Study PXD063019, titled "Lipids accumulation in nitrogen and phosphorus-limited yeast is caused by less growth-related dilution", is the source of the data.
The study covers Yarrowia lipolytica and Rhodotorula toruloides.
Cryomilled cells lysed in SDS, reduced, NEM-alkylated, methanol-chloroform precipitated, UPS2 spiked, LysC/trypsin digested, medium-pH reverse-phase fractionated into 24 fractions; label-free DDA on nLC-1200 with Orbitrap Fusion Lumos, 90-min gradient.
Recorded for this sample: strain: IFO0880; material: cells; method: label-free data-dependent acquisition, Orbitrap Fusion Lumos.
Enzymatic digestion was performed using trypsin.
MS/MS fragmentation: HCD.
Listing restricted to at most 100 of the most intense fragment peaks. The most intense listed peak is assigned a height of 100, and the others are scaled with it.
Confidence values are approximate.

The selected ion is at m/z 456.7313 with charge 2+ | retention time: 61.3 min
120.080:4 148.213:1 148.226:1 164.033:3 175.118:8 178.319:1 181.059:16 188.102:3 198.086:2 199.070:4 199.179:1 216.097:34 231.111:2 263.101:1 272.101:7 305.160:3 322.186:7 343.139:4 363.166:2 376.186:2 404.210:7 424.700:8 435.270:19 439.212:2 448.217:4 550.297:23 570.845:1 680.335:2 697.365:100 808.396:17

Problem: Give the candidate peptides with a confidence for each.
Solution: SQFDLFR
Confidence in the match: 99%

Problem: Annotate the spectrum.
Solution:
ion	m/z
y1	175.118
y2	322.186
y3	435.270
y4	550.297
y5	697.365
b2	216.097
b3	363.166
y2-NH3	305.160
y5-NH3	680.335
y6-NH3	808.396
y6-H2O 2+	404.210
b2-H2O	198.086
b2-NH3	199.070
a2	188.102
precursor-NH3 2+	448.217
int. FD	263.101
int. FDL	376.186
Imm-F	120.080

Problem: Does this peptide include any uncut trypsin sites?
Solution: No site was missed.

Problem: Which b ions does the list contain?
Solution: b2 and b3.